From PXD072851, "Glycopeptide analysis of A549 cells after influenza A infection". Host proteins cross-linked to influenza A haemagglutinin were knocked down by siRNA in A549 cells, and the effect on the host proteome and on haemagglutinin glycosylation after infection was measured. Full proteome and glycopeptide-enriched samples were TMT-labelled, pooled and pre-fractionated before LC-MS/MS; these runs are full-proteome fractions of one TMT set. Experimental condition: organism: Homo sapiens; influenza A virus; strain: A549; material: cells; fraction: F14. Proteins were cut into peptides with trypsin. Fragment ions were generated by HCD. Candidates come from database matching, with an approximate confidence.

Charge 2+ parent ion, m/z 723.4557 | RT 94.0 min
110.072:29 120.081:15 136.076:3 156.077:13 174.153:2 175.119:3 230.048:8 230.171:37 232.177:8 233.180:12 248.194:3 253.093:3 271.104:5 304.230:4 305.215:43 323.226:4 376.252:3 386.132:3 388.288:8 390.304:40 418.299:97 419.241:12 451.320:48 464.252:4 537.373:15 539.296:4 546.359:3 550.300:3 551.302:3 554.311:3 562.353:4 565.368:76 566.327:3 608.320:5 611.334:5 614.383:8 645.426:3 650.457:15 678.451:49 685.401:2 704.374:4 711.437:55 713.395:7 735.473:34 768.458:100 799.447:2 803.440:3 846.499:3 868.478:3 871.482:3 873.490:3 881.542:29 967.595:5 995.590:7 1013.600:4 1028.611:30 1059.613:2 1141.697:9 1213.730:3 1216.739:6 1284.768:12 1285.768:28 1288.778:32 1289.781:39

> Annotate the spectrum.
451.32 -> y1 +K[+304.2071]; 614.38 -> y2 +Y; 711.44 -> y3 +P; 768.46 -> y4 +G; 881.54 -> y5 +L; 1028.61 -> y6 +F; 418.30 -> b1 +[+304.2071]-L; 565.37 -> b2 +F; 678.45 -> b3 +L; 735.47 -> b4 +G; 995.59 -> b6 +PY; 390.30 -> a1; 537.37 -> a2; 650.46 -> a3; 967.60 -> a6; 120.08 -> immonium F; 136.08 -> immonium Y; 305.22 -> whole tag

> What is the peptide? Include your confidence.
[+304.2071]-LFLGPYK[+304.2071]
Estimated confidence: very strong

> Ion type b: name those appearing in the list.
b1, b2, b3, b4 and b6.